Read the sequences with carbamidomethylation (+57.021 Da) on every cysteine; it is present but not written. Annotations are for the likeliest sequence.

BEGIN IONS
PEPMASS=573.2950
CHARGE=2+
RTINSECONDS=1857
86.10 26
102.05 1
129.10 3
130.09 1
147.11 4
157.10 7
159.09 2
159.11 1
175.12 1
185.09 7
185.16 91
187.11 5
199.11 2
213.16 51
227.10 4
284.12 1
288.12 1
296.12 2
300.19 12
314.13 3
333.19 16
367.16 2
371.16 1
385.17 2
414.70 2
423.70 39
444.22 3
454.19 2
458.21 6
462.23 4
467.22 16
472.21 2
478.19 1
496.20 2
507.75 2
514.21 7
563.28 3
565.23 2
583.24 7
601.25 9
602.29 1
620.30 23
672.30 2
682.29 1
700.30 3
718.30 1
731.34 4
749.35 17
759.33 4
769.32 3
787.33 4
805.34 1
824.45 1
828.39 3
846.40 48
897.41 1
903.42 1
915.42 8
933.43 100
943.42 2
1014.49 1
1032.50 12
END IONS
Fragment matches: y1 147.11 | y2 333.19 | y3 462.23 | y4 563.28 | y5 620.30 | y6 749.35 | y7 846.40 | y7++ 423.70 | y8 933.43 | y8++ 467.22 | y9 1032.50 | b2 213.16 | b3 300.19 | y1-H2O 129.10 | y1-NH3 130.09 | y3-H2O 444.22 | y5-H2O 602.29 | y6-H2O 731.34 | y7-H2O 828.39 | y7-H2O++ 414.70 | y8-H2O 915.42 | y8-H2O++ 458.21 | y9-H2O 1014.49 | y9-H2O++ 507.75 | a2 185.16 | int SP-CO 157.10 | int VS-CO 159.11 | int SP 185.09 | int VS 187.11 | int PE-CO 199.11 | int PE 227.10 | int PEG 284.12 | int EGT 288.12 | int SPE-H2O 296.12 | int SPE 314.13 | int SPEG 371.16 | int PEGT 385.17 | int PEGTE 514.21 | int PEGTEW 700.30 | Imm-L/I 86.10 | Imm-E 102.05 | Imm-W 159.09
ID: IVSPEGTEWK
Est. probability: 99%
PTMs: none
Elemental formula: C52H80N12O17
Share of listed intensity explained: 91%
Cleavages seen: 9 of 9
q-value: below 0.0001
Measured neutral mass: 1144.575 Da

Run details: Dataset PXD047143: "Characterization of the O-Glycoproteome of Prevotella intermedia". This one is from Prevotella intermedia ATCC 25611 = DSM 20706. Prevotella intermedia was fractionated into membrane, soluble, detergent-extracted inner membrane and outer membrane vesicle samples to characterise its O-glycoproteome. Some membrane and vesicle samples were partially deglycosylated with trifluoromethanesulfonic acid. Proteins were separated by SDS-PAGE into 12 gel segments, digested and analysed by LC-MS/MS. The protein sample was treated with trypsin for digestion. The mass spectrometer used for acquisition was Orbitrap Fusion Lumos.